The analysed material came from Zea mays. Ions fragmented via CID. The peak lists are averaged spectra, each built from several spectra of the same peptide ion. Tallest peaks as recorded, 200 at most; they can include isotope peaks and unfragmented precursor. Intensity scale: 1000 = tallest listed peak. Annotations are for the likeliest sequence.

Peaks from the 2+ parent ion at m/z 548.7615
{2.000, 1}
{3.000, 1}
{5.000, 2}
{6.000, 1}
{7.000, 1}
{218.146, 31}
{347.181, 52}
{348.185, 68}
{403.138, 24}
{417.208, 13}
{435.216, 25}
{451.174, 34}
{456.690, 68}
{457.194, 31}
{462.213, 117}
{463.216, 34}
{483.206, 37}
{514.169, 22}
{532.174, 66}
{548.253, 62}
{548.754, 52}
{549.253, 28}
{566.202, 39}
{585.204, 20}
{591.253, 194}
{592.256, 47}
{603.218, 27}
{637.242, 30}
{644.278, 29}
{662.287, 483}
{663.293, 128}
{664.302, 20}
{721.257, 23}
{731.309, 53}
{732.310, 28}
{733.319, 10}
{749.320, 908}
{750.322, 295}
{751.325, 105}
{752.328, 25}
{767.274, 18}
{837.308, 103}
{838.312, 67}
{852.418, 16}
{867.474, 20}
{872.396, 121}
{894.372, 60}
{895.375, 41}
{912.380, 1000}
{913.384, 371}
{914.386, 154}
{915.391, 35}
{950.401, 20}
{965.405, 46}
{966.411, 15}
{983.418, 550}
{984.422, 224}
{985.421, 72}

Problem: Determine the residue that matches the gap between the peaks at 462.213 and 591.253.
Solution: The two peaks differ by 129.040; this matches glutamate (E), residue mass 129.043.

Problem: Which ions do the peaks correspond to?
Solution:
218.146,y2
347.181,y3
348.185,b3
403.138,int(SAED)
417.208,b4-H2O
435.216,b4
451.174,int(YSAE)
456.690,y8²⁺
457.194,y8²⁺ 13C
462.213,y4
463.216,y4 13C
483.206,y9-H2O²⁺
548.754,prec²⁺
549.253,prec²⁺ 13C
591.253,y5
592.256,y5 13C
644.278,y6-H2O
662.287,y6
663.293,y6 13C
664.302,y6 13C2
731.309,y7-H2O
732.310,y7-H2O 13C
733.319,y7-H2O 13C2
749.320,y7
750.322,y7 13C
751.325,y7 13C2
752.328,y7 13C3
894.372,y8-H2O
895.375,y8-H2O 13C
912.380,y8
913.384,y8 13C
914.386,y8 13C2
915.391,y8 13C3
950.401,b9
965.405,y9-H2O
966.411,y9-H2O 13C
983.418,y9
984.422,y9 13C
985.421,y9 13C2

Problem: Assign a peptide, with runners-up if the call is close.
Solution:
#1 LAYSAEDEAK (99%)

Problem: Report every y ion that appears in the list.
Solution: y2, y3, y4, y5, y6, y7, y8 and y9.